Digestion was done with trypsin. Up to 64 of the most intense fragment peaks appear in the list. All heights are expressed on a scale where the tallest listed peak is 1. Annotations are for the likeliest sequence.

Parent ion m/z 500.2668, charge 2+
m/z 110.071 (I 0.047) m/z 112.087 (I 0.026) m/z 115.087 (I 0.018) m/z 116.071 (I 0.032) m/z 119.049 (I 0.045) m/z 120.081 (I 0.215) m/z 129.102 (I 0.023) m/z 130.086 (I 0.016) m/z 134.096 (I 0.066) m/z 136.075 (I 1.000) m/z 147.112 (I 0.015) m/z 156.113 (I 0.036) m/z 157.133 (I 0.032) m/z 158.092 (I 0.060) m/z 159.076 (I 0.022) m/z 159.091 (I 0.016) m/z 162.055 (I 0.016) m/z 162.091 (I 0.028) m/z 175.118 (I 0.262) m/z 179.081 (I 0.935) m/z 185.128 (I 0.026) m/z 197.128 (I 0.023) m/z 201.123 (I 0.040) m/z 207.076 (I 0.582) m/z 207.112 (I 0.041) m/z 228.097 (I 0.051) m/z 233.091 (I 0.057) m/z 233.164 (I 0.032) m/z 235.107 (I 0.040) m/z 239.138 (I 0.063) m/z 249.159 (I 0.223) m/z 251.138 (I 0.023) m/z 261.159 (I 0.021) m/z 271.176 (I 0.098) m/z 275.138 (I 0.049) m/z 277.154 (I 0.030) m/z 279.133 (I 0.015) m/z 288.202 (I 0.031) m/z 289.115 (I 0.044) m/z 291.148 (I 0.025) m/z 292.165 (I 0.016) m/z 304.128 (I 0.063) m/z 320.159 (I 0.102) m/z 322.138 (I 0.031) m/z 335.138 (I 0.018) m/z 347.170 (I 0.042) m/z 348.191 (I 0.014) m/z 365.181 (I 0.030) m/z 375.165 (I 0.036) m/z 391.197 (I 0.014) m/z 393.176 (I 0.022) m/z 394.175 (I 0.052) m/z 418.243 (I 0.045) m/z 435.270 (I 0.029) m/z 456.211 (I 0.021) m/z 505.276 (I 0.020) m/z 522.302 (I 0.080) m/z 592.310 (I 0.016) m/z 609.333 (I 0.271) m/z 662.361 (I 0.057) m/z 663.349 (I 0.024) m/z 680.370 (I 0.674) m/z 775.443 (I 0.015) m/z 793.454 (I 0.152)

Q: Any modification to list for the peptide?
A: Yes, as follows: carbamylation on the N-terminus.

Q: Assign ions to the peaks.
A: 112.087: immonium R-NH3; 120.081: immonium F; 136.075: immonium Y; 157.133: internal IA-CO; 158.092: y1-NH3; 159.076: internal AS; 175.118: y1; 179.081: a1; 185.128: internal IA; 207.076: b1; 207.112: internal SF-CO; 233.164: internal FL-CO; 235.107: internal SF; 261.159: internal FL; 271.176: y2-NH3; 288.202: y2; 292.165: a2; 304.128: internal SSF-H2O; 320.159: b2; 322.138: internal SSF; 348.191: internal SFL; 391.197: b3; 393.176: internal ASSF; 418.243: y3-NH3; 435.270: y3; 505.276: y4-NH3; 522.302: y4; 592.310: y5-NH3; 609.333: y5; 662.361: y6-H2O; 663.349: y6-NH3; 680.370: y6; 775.443: y7-H2O; 793.454: y7

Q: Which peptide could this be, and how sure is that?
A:
#1 (carb)-YIASSFLR - fairly confident, 90%

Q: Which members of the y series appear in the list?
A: y1, y2, y3, y4, y5, y6 and y7.